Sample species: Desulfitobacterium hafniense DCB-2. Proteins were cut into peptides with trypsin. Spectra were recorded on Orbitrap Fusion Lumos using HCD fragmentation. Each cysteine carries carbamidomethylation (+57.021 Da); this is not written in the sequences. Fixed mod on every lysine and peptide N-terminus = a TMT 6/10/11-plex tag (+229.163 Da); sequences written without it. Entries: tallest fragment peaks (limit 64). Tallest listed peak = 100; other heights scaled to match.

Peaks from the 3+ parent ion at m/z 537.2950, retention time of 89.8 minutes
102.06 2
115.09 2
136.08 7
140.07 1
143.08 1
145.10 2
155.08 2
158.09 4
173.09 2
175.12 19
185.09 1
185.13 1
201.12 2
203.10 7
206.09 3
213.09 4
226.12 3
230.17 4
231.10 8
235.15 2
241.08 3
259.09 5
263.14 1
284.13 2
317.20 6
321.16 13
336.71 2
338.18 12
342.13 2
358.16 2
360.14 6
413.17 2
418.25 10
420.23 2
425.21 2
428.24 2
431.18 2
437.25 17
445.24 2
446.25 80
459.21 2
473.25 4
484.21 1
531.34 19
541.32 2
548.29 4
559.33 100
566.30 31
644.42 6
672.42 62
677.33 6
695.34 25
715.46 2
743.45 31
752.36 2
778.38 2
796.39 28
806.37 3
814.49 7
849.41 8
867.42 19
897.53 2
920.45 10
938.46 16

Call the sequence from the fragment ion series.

Taking the precursor at m/z 537.2950 with its charge of 3+, we get a neutral mass of 1608.863 Da.

Starting from water plus a proton (19.018), the y series reads from the C-terminus:
y1 175.12: +156.10 = R
y2 338.18: +163.06 = Y
y3 437.25: +99.07 = V
y4 566.30: +129.05 = E
y5 695.34: +129.04 = E
y6 796.39: +101.05 = T
y7 867.42: +71.03 = A
y8 938.46: +71.04 = A
Subtracting the last y ion from MH+: 671.41 = a gap (residues unknown)

Take a proton (1.007) as the start and read the b series from the N-terminus:
b1 317.20: +316.19 = S with the terminal +229.16
b2 446.25: +129.05 = E
b3 559.33: +113.08 = L/I
b4 672.42: +113.09 = L/I
b5 743.45: +71.03 = A
b6 814.49: +71.04 = A

It matches SEILAATEEVYR, which is 1608.856 Da by calculation. These steps cannot tell L from I.

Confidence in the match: very strong
Assignments:
559.33	b3
446.25	b2
672.42	b4
566.30	y4
743.45	b5
796.39	y6
695.34	y5
867.42	y7
531.34	a3
175.12	y1
437.25	y3
938.46	y8
321.16	y2-NH3
338.18	y2
418.25	a2
920.45	y8-H2O
849.41	y7-H2O
231.10	TE internal
136.08	imm(Y)
814.49	b6
203.10	TE-CO internal
360.14	TEE internal
644.42	a4
317.20	b1
677.33	y5-H2O
259.09	EE internal
158.09	y1-NH3
213.09	TE-H2O internal
230.17	intact tag
548.29	y4-H2O
241.08	EE-H2O internal
155.08	AT-H2O internal
102.06	imm(E)
715.46	a5
115.09	AA-CO internal
173.09	AT internal
420.23	y3-NH3
145.10	AT-CO internal
235.15	VY-CO internal
431.18	ATEE internal
897.53	b7-H2O
428.24	b2-H2O
425.21	y7-H2O++
778.38	y6-H2O
358.16	EEV internal
342.13	TEE-H2O internal
541.32	b3-H2O
459.21	TEEV internal
143.08	AA internal
263.14	VY internal
185.13	LA internal